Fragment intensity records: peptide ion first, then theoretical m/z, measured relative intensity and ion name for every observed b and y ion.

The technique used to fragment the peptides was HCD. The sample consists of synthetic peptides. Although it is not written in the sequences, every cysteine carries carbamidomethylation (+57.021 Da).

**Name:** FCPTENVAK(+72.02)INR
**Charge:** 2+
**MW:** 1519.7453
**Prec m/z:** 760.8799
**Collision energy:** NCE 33
ProductMz	height	ion
175.1190	42	y1
289.1619	54	y2
402.2459	60	y3
443.7589	3	y7^2
558.8040	4	y9^2
602.3621	69	y4
607.3304	172	y10^2
673.3992	243	y5
772.4676	88	y6
886.5105	188	y7
1015.5531	181	y8
1116.6007	151	y9
1213.6536	999	y10

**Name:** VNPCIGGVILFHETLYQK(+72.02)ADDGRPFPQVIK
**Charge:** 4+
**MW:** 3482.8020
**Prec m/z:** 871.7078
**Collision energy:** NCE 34
ProductMz	height	ion
147.1128	988	y1
214.1186	999	b2
260.1969	469	y2
311.1714	158	b3
359.2653	196	y3
471.2020	88	b4
521.3138	391	y9^2
578.8273	117	y10^2
584.3766	255	y5
641.3076	304	b6
683.3652	101	y17^3
718.8714	129	b13^2
771.9174	107	y13^2
821.0885	93	y20^3
828.4978	152	y7
835.9467	111	y14^2
910.4815	130	b9
917.4783	110	y15^2
967.5150	145	y25^3
974.0204	109	y16^2
1005.2097	161	y26^3
1024.5442	232	y17^2
1041.6204	384	y9
1089.0656	175	y18^2
1156.6473	147	y10
1157.5950	303	y19^2
1231.1292	234	y20^2
1271.6743	185	y11
1287.6711	140	y21^2
1342.7114	504	y12
1542.8275	183	y13
1670.8860	119	y14

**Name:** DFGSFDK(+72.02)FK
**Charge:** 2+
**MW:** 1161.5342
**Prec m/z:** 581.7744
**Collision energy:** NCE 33
ProductMz	height	ion
147.1128	75	y1
263.1026	293	b2
294.1812	159	y2
320.1241	112	b3
378.7000	17	y5^2
407.1561	73	b4
422.2160	6	y6^2
494.2973	203	y3
554.2245	13	b5
609.3243	214	y4
756.3926	270	y5
843.4247	214	y6
900.4462	999	y7

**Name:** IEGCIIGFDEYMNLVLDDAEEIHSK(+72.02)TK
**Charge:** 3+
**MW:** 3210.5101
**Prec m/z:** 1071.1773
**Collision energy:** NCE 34
ProductMz	height	ion
147.1128	199	y1
243.1339	362	b2
300.1554	201	b3
535.3086	399	y4
672.3675	497	y5
914.4942	184	y7
1114.5739	183	y9
1229.6008	257	y10
1344.6278	425	y11
1457.7118	999	y12
1556.7803	535	y13

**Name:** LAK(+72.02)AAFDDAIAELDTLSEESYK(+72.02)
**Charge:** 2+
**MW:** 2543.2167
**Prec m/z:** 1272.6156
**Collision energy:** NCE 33
ProductMz	height	ion
385.2445	999	b3
456.2816	264	b4
527.3188	183	b5
1385.6318	251	y11
1456.6689	757	y12
1569.7531	217	y13
1870.8440	212	y16

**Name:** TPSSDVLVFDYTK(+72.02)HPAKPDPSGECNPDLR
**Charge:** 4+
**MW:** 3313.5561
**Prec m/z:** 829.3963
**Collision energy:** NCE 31
ProductMz	height	ion
175.1190	117	y1
199.1077	370	b2
250.6450	13	y4^2
286.1397	82	b3
288.2030	999	y2
373.1718	39	b4
403.2299	7	y3
480.7138	4	y8^2
488.1987	159	b5
500.2827	144	y4
572.7562	15	y10^2
587.2672	137	b6
614.3256	43	y5
700.3512	134	b7
724.3600	41	b19^3
763.3747	17	b13^2
799.4196	82	b8
804.7288	12	b22^3
831.9041	15	b14^2
839.3885	35	y21^3
847.7430	8	b23^3
880.4305	4	b15^2
895.4180	8	y16^2
903.3989	7	y7
915.9491	11	b16^2
939.1008	8	b25^3
946.4880	24	b9
960.4203	29	y8
1010.4818	15	y26^3
1047.4524	3	y9
1061.5150	22	b10
1086.0364	17	b19^2
1206.5895	9	b22^2
1224.5782	9	b11
1308.1134	1	y22^2
1325.6260	8	b12
1414.1896	5	y24^2
1555.7169	2	y14
1662.8010	7	b14
1789.8286	2	y16

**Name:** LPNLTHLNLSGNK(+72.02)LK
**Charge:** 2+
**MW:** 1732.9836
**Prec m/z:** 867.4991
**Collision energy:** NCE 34
ProductMz	height	ion
147.1128	387	y1
211.1441	267	b2
260.1969	390	y2
325.1870	999	b3
438.2711	225	b4
452.2560	31	b8^2
460.3130	197	y3
508.7980	28	b9^2
539.3188	161	b5
574.3559	130	y4
598.3433	233	y10^2
631.3774	366	y5
648.8671	66	y11^2
676.3777	435	b6
705.4092	42	y12^2
718.4094	561	y6
737.9042	193	b13^2
762.4307	125	y13^2
789.4617	284	b7
810.9570	609	y14^2
831.4935	317	y7
903.5047	235	b8
945.5364	884	y8
1016.5887	161	b9
1058.6205	837	y9
1103.6207	73	b10
1160.6422	82	b11
1195.6793	918	y10
1274.6852	326	b12
1296.7271	697	y11
1409.8110	149	y12
1474.8013	208	b13
1523.8540	223	y13
1587.8854	60	b14

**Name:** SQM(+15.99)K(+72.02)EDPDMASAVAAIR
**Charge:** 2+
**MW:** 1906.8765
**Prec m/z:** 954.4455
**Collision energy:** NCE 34
ProductMz	height	ion
175.1190	261	y1
216.0979	224	b2
288.2030	49	y2
359.2401	52	y3
363.1333	168	b3
430.2773	150	y4
529.3456	35	y5
563.2494	68	b4
600.3828	37	y6
687.4148	72	y7
758.4519	121	y8
889.4924	163	y9
1004.5193	35	y10
1101.5721	999	y11
1216.5990	288	y12
1345.6416	213	y13
1545.7577	81	y14

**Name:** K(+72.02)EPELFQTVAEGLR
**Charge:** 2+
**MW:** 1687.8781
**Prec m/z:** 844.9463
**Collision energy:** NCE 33
ProductMz	height	ion
175.1190	883	y1
288.2030	138	y2
330.1660	228	b2
345.2245	158	y3
373.2138	28	y7^2
427.2187	139	b3
545.3042	155	y5
556.2613	56	b4
644.3726	158	y6
669.3454	56	b5
680.3670	271	y12^2
701.3484	55	b12^2
745.4203	231	y7
873.4789	402	y8
1020.5472	554	y9
1133.6313	346	y10
1359.7267	999	y12

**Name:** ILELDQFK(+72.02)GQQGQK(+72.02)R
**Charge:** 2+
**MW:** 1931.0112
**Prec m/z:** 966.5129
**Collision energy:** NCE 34
ProductMz	height	ion
175.1190	171	y1
227.1754	369	b2
356.2180	280	b3
375.2350	117	y2
469.3021	26	b4
503.2936	33	y3
560.3151	337	y4
584.3290	49	b5
688.3737	222	y5
712.3876	28	b6
816.4323	126	y6
873.4537	999	y7
1073.5698	570	y8
1220.6382	442	y9
1348.6968	229	y10
1463.7238	399	y11
1576.8077	124	y12
1705.8503	71	y13

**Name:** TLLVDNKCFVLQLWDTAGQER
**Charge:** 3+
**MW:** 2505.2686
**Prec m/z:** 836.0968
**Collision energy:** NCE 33
ProductMz	height	ion
175.1190	136	y1
427.2915	85	b4
489.2416	284	y4
560.2787	79	y5
661.3264	356	y6
776.3533	340	y7
962.4326	999	y8
1075.5167	559	y9
1203.5753	452	y10
1316.6593	425	y11
1730.9298	380	b14
1947.0044	308	b16

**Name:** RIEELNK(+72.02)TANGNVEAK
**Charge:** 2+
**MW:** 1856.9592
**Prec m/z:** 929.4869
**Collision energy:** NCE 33
ProductMz	height	ion
147.1128	493	y1
218.1499	999	y2
270.1924	98	b2
347.1925	504	y3
399.2350	229	b3
446.2609	319	y4
528.2776	318	b4
528.7878	128	b8^2
560.3038	102	y5
564.3064	60	b9^2
617.3253	197	y6
621.3279	80	b10^2
641.3617	322	b5
649.8386	569	b11^2
706.8600	80	b12^2
731.3682	141	y7
755.4046	418	b6
756.3943	619	b13^2
802.4053	149	y8
903.4531	203	y9
955.5207	703	b7
1056.5684	655	b8
1103.5691	59	y10
1127.6055	624	b9
1217.6121	61	y11
1241.6484	468	b10
1298.6699	321	b11
1412.7129	743	b12
1511.7812	273	b13
1640.8239	731	b14
1711.8610	220	b15

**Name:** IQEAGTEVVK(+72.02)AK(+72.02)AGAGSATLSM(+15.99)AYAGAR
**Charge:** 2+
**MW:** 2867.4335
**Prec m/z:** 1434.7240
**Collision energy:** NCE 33
ProductMz	height	ion
175.1190	426	y1
242.1499	392	b2
246.1561	107	y2
303.1775	416	y3
371.1925	367	b3
374.2146	418	y4
442.2296	180	b4
499.2511	96	b5
537.2780	280	y5
600.2988	174	b6
608.3151	309	y6
729.3414	328	b7
755.3505	162	y7
828.4098	328	b8
842.3825	404	y8
927.4782	232	b9
955.4666	169	y9
957.4944	89	b19^2
1056.5143	234	y10
1127.5514	281	y11
1198.6313	152	b11
1214.5834	91	y12
1271.6049	642	y13
1342.6420	177	y14
1399.6635	846	y15
1470.7006	999	y16
1670.8167	465	y17
1741.8538	406	y18
1941.9698	308	y19